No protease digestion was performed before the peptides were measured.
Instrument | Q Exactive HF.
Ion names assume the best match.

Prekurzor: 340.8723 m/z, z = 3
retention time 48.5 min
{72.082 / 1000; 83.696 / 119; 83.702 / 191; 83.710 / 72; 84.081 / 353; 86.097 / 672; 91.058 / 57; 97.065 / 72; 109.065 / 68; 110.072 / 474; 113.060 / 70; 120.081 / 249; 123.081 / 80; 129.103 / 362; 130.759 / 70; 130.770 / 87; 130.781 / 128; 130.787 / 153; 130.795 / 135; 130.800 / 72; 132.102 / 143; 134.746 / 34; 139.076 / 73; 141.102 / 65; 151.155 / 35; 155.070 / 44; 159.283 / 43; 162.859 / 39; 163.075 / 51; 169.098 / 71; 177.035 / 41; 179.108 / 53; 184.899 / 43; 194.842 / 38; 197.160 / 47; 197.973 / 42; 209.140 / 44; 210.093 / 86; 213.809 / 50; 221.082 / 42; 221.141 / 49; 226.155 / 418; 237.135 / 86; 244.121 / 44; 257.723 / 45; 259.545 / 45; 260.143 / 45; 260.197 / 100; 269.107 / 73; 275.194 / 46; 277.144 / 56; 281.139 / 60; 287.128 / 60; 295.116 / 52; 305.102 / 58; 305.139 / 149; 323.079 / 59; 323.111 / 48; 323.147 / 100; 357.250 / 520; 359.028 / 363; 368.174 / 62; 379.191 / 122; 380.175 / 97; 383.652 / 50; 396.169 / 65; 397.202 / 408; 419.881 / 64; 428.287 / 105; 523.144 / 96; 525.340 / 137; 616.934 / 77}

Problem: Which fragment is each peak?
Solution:
- y1, 132.102
- y2, 260.197
- y3, 357.250
- y4, 428.287
- y5, 525.340
- b2, 260.143
- b3, 397.202
- b3-H2O, 379.191
- b3-NH3, 380.175
- int. PA-CO, 141.102
- int. PA, 169.098
- int. HV-CO, 209.140
- int. PK, 226.155
- int. HV, 237.135
- int. MH, 269.107
- int. MHV, 368.174
- immonium V, 72.082
- immonium K-NH3, 84.081
- immonium L/I, 86.097
- immonium H, 110.072

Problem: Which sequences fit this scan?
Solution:
#1 KMHVPAPKL | 0.99

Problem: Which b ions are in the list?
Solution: b2 and b3.